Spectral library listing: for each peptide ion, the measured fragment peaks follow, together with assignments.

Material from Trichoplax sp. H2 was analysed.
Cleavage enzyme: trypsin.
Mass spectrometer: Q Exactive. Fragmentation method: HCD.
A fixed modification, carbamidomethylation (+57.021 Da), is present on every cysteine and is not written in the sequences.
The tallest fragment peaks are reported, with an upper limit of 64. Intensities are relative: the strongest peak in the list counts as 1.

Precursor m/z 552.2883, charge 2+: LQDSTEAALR
productMz:84.04; ab:0.01; id:imm. E-H2O
productMz:84.08; ab:0.05
productMz:86.10; ab:1.00; id:imm. L/I
productMz:87.06; ab:0.01
productMz:96.75; ab:0.02
productMz:96.76; ab:0.04
productMz:102.06; ab:0.04; id:imm. E
productMz:110.07; ab:0.02
productMz:129.10; ab:0.08
productMz:131.12; ab:0.17
productMz:147.11; ab:0.04
productMz:157.13; ab:0.04
productMz:175.12; ab:0.05; id:y1
productMz:197.13; ab:0.02
productMz:198.09; ab:0.01
productMz:208.10; ab:0.02
productMz:214.15; ab:0.02; id:a2
productMz:215.14; ab:0.21
productMz:225.12; ab:0.06; id:b2-NH3
productMz:227.07; ab:0.02
productMz:234.12; ab:0.02
productMz:240.13; ab:0.02
productMz:242.15; ab:0.15; id:b2
productMz:243.13; ab:0.12
productMz:244.09; ab:0.04; id:int. QD
productMz:244.16; ab:0.14
productMz:246.16; ab:0.06
productMz:255.15; ab:0.01
productMz:262.12; ab:0.01
productMz:272.17; ab:0.05
productMz:357.18; ab:0.02; id:b3
productMz:373.22; ab:0.05
productMz:375.20; ab:0.04
productMz:422.20; ab:0.01
productMz:486.74; ab:0.05; id:y9-H2O 2+
productMz:490.22; ab:0.04
productMz:495.75; ab:0.01; id:y9 2+
productMz:534.77; ab:0.01
productMz:559.32; ab:0.02; id:y5
productMz:589.29; ab:0.01
productMz:617.33; ab:0.01
productMz:660.37; ab:0.05; id:y6
productMz:703.34; ab:0.06
productMz:728.42; ab:0.01
productMz:747.40; ab:0.11; id:y7
productMz:748.39; ab:0.02
productMz:804.39; ab:0.01
productMz:812.81; ab:0.01
productMz:861.40; ab:0.13
productMz:862.42; ab:0.26; id:y8
productMz:918.52; ab:0.01
productMz:972.44; ab:0.01
productMz:990.46; ab:0.02
Est. probability: 0.99

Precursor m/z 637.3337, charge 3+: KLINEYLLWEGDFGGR
productMz:132.08; ab:0.10
productMz:136.08; ab:0.41; id:imm. Y
productMz:141.10; ab:0.07
productMz:143.12; ab:0.12
productMz:145.03; ab:0.05
productMz:147.11; ab:0.11
productMz:157.13; ab:0.12
productMz:158.09; ab:0.06; id:y1-NH3
productMz:159.09; ab:1.00; id:imm. W
productMz:170.06; ab:0.11
productMz:171.11; ab:0.05
productMz:175.12; ab:0.37; id:y1
productMz:183.11; ab:0.08
productMz:183.15; ab:0.38
productMz:187.09; ab:0.09
productMz:200.14; ab:0.07; id:int. IN-CO
productMz:201.12; ab:0.22
productMz:211.14; ab:0.10
productMz:213.08; ab:0.07
productMz:215.14; ab:0.06
productMz:216.10; ab:0.06
productMz:217.13; ab:0.06
productMz:219.15; ab:0.06
productMz:227.17; ab:0.06; id:int. LI
productMz:228.13; ab:0.07; id:int. IN
productMz:229.12; ab:0.10
productMz:233.16; ab:0.10
productMz:234.58; ab:0.05
productMz:247.14; ab:0.06
productMz:258.11; ab:0.06
productMz:261.16; ab:0.09
productMz:261.97; ab:0.05
productMz:272.17; ab:0.06
productMz:289.16; ab:0.07; id:y3
productMz:299.10; ab:0.07
productMz:303.21; ab:0.23
productMz:357.17; ab:0.06; id:int. INE
productMz:374.24; ab:0.06
productMz:436.23; ab:0.62; id:y4
productMz:447.74; ab:0.06
productMz:453.29; ab:0.06
productMz:477.25; ab:0.06
productMz:485.82; ab:0.05
productMz:535.26; ab:0.05
productMz:539.28; ab:0.06
productMz:551.25; ab:0.06; id:y5
productMz:579.90; ab:0.06
productMz:608.27; ab:0.73; id:y6
productMz:737.32; ab:0.50; id:y7
productMz:761.42; ab:0.23; id:b6
productMz:777.34; ab:0.07
productMz:864.05; ab:0.06
productMz:870.52; ab:0.21
productMz:871.89; ab:0.12
productMz:874.51; ab:0.20; id:b7
productMz:875.50; ab:0.24
productMz:893.47; ab:0.09
productMz:906.36; ab:0.07
productMz:923.39; ab:0.26; id:y8
productMz:954.63; ab:0.07
productMz:959.50; ab:0.06
productMz:961.42; ab:0.12
productMz:987.58; ab:0.26; id:b8
productMz:1157.69; ab:0.07
Est. probability: 0.99

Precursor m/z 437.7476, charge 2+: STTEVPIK
productMz:70.07; ab:0.27; id:imm. P
productMz:72.08; ab:0.28; id:imm. V
productMz:74.06; ab:0.16; id:imm. T
productMz:84.04; ab:0.27; id:imm. E-H2O
productMz:84.08; ab:0.16; id:imm. K-NH3
productMz:86.10; ab:1.00; id:imm. L/I
productMz:87.06; ab:0.02
productMz:88.04; ab:0.02
productMz:89.55; ab:0.02
productMz:96.75; ab:0.07
productMz:96.76; ab:0.07
productMz:98.06; ab:0.03
productMz:101.07; ab:0.02
productMz:102.06; ab:0.09; id:imm. E
productMz:104.05; ab:0.02
productMz:110.07; ab:0.11
productMz:115.09; ab:0.03
productMz:116.07; ab:0.22
productMz:120.08; ab:0.12
productMz:129.06; ab:0.02
productMz:129.10; ab:0.27; id:y1-H2O
productMz:130.09; ab:0.08; id:y1-NH3
productMz:136.08; ab:0.11
productMz:143.08; ab:0.17
productMz:143.12; ab:0.02
productMz:145.06; ab:0.02
productMz:147.11; ab:0.24; id:y1
productMz:148.47; ab:0.02
productMz:161.09; ab:0.19; id:a2
productMz:171.08; ab:0.03; id:b2-H2O
productMz:175.12; ab:0.21
productMz:181.06; ab:0.04
productMz:183.11; ab:0.02
productMz:183.15; ab:0.07; id:int. PI-CO
productMz:189.09; ab:0.11; id:b2
productMz:197.13; ab:0.04; id:int. VP
productMz:199.07; ab:0.02
productMz:200.14; ab:0.02
productMz:201.12; ab:0.02
productMz:203.10; ab:0.04; id:int. TT
productMz:211.14; ab:0.02; id:int. PI
productMz:226.08; ab:0.09
productMz:231.10; ab:0.03; id:int. TE
productMz:244.09; ab:0.04
productMz:244.17; ab:0.02
productMz:260.20; ab:0.02; id:y2
productMz:288.20; ab:0.27
productMz:294.14; ab:0.08
productMz:326.33; ab:0.02
productMz:341.38; ab:0.02
productMz:344.20; ab:0.02
productMz:357.25; ab:0.24; id:y3
productMz:376.22; ab:0.13
productMz:391.16; ab:0.03
productMz:403.23; ab:0.09
productMz:410.74; ab:0.02
productMz:419.74; ab:0.03
productMz:456.32; ab:0.08; id:y4
productMz:517.27; ab:0.10
productMz:548.70; ab:0.02
productMz:630.36; ab:0.03
productMz:670.34; ab:0.02
productMz:686.41; ab:0.05; id:y6
productMz:686.53; ab:0.02
Est. probability: 0.99